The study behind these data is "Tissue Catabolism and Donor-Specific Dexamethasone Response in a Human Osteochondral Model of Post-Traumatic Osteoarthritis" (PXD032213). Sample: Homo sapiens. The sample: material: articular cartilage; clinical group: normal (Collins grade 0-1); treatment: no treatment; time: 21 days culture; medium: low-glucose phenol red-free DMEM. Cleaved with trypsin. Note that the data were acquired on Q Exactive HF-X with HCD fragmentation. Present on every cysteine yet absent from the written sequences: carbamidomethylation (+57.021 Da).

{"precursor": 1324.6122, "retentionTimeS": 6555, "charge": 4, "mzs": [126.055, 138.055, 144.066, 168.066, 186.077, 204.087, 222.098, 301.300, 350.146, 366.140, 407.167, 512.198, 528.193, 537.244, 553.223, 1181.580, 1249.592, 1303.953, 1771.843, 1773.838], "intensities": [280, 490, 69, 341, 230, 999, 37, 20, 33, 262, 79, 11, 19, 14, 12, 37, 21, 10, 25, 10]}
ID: unknown
Neutral mass: 5294.420 Da